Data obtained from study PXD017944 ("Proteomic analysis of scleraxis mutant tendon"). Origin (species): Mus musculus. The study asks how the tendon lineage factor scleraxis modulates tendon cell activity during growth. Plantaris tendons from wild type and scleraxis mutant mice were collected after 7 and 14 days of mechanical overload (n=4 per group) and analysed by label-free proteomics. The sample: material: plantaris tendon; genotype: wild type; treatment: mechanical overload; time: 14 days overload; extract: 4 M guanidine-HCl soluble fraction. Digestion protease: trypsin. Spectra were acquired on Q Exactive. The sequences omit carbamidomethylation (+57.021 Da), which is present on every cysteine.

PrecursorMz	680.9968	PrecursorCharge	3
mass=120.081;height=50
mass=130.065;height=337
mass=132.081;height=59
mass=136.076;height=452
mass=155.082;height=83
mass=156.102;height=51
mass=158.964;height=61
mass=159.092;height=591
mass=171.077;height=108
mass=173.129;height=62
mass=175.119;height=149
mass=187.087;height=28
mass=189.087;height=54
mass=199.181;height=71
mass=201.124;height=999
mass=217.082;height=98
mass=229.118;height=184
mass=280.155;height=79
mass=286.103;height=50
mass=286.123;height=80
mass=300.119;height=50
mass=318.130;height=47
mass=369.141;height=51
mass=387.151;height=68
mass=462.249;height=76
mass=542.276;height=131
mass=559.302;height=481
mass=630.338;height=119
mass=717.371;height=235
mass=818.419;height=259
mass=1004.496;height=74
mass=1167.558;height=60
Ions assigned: 175.119 (y1 +R), 462.249 (y4 +GMV), 559.302 (y5 +P), 280.155 (y5 2+), 630.338 (y6 +A), 717.371 (y7 +S), 818.419 (y8 +T), 1004.496 (y9 +W), 1167.558 (y10 +Y), 229.118 (b2 +DI), 542.276 (y5-NH3), 201.124 (a2), 155.082 (PG internal), 171.077 (TS-H2O internal), 189.087 (TS internal), 217.082 (TD internal), 286.123 (PGM internal), 300.119 (TDT-H2O internal), 318.130 (TDT internal), 136.076 (immonium Y), 159.092 (immonium W)
Peptide candidates:
1. DITDTSIGAYWTSAPGMVR: confident
Molecular formula: C89H137N23O30S
Theoretical neutral mass: 2039.9622 Da
Precursor mass error: +3.1 ppm
Matched intensity: 83%
Cleavages seen: 9 of 18
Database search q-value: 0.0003
Protein: Collagen alpha-1(XII) chain (Col12a1, Q60847)
Protein positions: 915-933
Organism: Mus musculus